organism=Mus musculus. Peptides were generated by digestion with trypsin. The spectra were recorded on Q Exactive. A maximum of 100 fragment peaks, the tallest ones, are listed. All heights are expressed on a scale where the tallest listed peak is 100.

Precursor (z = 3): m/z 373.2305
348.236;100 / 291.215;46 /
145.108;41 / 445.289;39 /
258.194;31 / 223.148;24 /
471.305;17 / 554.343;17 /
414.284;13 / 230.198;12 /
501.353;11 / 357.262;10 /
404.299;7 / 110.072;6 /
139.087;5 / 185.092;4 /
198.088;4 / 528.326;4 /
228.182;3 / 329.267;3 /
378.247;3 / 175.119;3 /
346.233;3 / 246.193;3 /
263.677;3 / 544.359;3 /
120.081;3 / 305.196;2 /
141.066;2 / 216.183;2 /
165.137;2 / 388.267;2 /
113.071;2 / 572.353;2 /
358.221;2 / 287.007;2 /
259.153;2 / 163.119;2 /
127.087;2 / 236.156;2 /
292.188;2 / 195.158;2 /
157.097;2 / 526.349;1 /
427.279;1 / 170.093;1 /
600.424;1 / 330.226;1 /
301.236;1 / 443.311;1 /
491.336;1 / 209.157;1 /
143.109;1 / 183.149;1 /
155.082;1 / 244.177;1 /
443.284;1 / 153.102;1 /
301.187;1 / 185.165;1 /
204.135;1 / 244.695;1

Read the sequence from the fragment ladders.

Converting the precursor at m/z 373.2305 (3+) to neutral mass gives 1116.670 Da.

The y-ion series, read from the C-terminus, with a start of 19.018 (water plus a proton):
y1 291.215: +272.197 = K(+144.10)
y2 348.236: +57.021 = G
y3 445.289: +97.053 = P
Subtract the last y ion from the whole peptide (MH+): 672.39 = an open gap

b series, reading in from the N-terminus, initial value a proton (1.007):
b1 258.194: +257.187 = L/I with the terminal +144.10
b2 357.262: +99.068 = V
b3 414.284: +57.022 = G
b4 471.305: +57.021 = G
b5 572.353: +101.048 = T

Across the two ladders, b 572.353 to the complement of y 445.289: 101.04 = T

The peptide assignment is (itraq4)-LVGGTTPGK(itraq4), for which the calculated mass is 1116.675 Da. The masses do not tell L from I, so that choice is not read from the ladders.

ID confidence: 0.99
Assigned peaks:
* 127.087 = PG-CO internal
* 145.108 = tag ion
* 155.082 = PG internal
* 157.097 = VG internal
* 223.148 = y3²⁺
* 230.198 = a1
* 258.194 = b1
* 291.215 = y1
* 329.267 = a2
* 330.226 = y2-H2O
* 348.236 = y2
* 357.262 = b2
* 414.284 = b3
* 427.279 = y3-H2O
* 443.311 = a4
* 445.289 = y3
* 471.305 = b4
* 528.326 = y4-H2O
* 544.359 = a5
* 554.343 = b5-H2O
* 572.353 = b5